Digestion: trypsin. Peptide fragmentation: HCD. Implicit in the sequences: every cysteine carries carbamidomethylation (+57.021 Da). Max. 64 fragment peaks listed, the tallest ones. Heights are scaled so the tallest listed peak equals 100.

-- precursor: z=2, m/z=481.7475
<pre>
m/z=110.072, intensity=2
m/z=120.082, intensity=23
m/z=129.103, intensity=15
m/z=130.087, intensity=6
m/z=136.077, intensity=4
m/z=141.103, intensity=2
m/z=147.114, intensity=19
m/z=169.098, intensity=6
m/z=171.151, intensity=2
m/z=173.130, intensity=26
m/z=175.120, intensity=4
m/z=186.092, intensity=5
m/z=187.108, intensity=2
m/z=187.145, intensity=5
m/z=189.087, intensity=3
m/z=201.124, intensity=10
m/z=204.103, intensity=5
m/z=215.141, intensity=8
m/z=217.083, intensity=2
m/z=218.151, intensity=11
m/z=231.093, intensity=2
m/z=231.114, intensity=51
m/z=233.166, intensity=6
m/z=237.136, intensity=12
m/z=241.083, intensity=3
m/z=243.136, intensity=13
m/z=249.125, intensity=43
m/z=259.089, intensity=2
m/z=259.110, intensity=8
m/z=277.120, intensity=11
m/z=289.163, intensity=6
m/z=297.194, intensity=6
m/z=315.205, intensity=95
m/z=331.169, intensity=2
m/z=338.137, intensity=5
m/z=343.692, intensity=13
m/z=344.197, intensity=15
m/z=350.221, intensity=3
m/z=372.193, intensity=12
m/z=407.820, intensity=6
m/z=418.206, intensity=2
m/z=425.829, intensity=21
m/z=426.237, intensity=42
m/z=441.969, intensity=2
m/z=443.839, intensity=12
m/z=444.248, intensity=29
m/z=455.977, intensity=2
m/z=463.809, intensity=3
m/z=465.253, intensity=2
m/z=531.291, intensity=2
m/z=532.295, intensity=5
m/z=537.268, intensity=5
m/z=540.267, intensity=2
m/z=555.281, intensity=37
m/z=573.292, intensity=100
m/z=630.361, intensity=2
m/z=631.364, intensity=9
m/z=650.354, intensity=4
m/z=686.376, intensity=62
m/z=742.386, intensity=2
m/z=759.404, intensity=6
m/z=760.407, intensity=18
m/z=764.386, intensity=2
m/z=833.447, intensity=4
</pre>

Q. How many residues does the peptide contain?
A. Number of residues: 8.

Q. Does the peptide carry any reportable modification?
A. Yes. Modification entry: deamidation on Q4.

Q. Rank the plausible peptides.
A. EFIQ(deam)EPAK
Estimated confidence: 0.99

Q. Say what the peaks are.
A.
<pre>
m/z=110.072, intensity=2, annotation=unassigned
m/z=120.082, intensity=23, annotation=immonium F
m/z=129.103, intensity=15, annotation=y1-H2O
m/z=130.087, intensity=6, annotation=y1-NH3
m/z=136.077, intensity=4, annotation=unassigned
m/z=141.103, intensity=2, annotation=internal-PA-CO
m/z=147.114, intensity=19, annotation=y1
m/z=169.098, intensity=6, annotation=internal-PA
m/z=171.151, intensity=2, annotation=unassigned
m/z=173.130, intensity=26, annotation=unassigned
m/z=175.120, intensity=4, annotation=unassigned
m/z=186.092, intensity=5, annotation=unassigned
m/z=187.108, intensity=2, annotation=unassigned
m/z=187.145, intensity=5, annotation=unassigned
m/z=189.087, intensity=3, annotation=unassigned
m/z=201.124, intensity=10, annotation=y2-NH3
m/z=204.103, intensity=5, annotation=unassigned
m/z=215.141, intensity=8, annotation=internal-IQ(deam)-CO
m/z=217.083, intensity=2, annotation=unassigned
m/z=218.151, intensity=11, annotation=y2
m/z=231.093, intensity=2, annotation=unassigned
m/z=231.114, intensity=51, annotation=unassigned
m/z=233.166, intensity=6, annotation=unassigned
m/z=237.136, intensity=12, annotation=unassigned
m/z=241.083, intensity=3, annotation=unassigned
m/z=243.136, intensity=13, annotation=internal-IQ(deam)
m/z=249.125, intensity=43, annotation=a2
m/z=259.089, intensity=2, annotation=unassigned
m/z=259.110, intensity=8, annotation=b2-H2O
m/z=277.120, intensity=11, annotation=b2
m/z=289.163, intensity=6, annotation=unassigned
m/z=297.194, intensity=6, annotation=y3-H2O
m/z=315.205, intensity=95, annotation=y3
m/z=331.169, intensity=2, annotation=unassigned
m/z=338.137, intensity=5, annotation=unassigned
m/z=343.692, intensity=13, annotation=y6²⁺
m/z=344.197, intensity=15, annotation=unassigned
m/z=350.221, intensity=3, annotation=unassigned
m/z=372.193, intensity=12, annotation=b3-H2O
m/z=407.820, intensity=6, annotation=unassigned
m/z=418.206, intensity=2, annotation=unassigned
m/z=425.829, intensity=21, annotation=unassigned
m/z=426.237, intensity=42, annotation=y4-H2O
m/z=441.969, intensity=2, annotation=unassigned
m/z=443.839, intensity=12, annotation=unassigned
m/z=444.248, intensity=29, annotation=y4
m/z=455.977, intensity=2, annotation=unassigned
m/z=463.809, intensity=3, annotation=unassigned
m/z=465.253, intensity=2, annotation=unassigned
m/z=531.291, intensity=2, annotation=unassigned
m/z=532.295, intensity=5, annotation=unassigned
m/z=537.268, intensity=5, annotation=unassigned
m/z=540.267, intensity=2, annotation=unassigned
m/z=555.281, intensity=37, annotation=y5-H2O
m/z=573.292, intensity=100, annotation=y5
m/z=630.361, intensity=2, annotation=unassigned
m/z=631.364, intensity=9, annotation=unassigned
m/z=650.354, intensity=4, annotation=unassigned
m/z=686.376, intensity=62, annotation=y6
m/z=742.386, intensity=2, annotation=unassigned
m/z=759.404, intensity=6, annotation=unassigned
m/z=760.407, intensity=18, annotation=unassigned
m/z=764.386, intensity=2, annotation=unassigned
m/z=833.447, intensity=4, annotation=y7
</pre>

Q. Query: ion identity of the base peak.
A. mz=573.292; ion=y5; description=the last 5 residues (QEPAK), charge 1+